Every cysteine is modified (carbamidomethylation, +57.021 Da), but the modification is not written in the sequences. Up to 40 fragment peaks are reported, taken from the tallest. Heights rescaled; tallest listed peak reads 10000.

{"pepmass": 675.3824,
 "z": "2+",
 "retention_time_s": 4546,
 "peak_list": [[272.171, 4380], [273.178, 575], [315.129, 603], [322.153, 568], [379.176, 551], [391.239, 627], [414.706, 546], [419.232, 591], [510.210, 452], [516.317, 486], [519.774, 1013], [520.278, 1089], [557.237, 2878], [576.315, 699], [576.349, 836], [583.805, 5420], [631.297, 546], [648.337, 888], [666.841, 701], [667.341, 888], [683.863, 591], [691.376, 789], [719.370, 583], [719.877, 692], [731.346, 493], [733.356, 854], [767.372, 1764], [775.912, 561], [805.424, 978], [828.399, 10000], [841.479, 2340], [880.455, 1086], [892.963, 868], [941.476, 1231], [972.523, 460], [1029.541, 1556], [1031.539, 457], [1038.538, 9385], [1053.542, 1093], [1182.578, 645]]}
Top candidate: VVIPLPTGWDPR, probability 99%
Formula: C64H100N16O16
Monoisotopic mass: 1348.7503 Da
Precursor mass error: -0.1 ppm
Explained intensity: 52%
Bonds covered: 6 of 11
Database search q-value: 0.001
Observed mass: 1348.750 Da
Ions assigned: 272.17 -> y2 | 731.35 -> y6 | 828.40 -> y7 | 414.71 -> y7²⁺ | 941.48 -> y8 | 1038.54 -> y9 | 519.77 -> y9²⁺ | 576.32 -> y10²⁺ | 557.24 -> int PTGWD | 520.28 -> y9²⁺+i

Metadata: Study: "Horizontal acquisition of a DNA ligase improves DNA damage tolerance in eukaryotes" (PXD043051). Source species: Adineta vaga. The sample: material: whole animal soluble protein extract. Protein cleavage by trypsin. The peptides were measured on timsTOF Pro.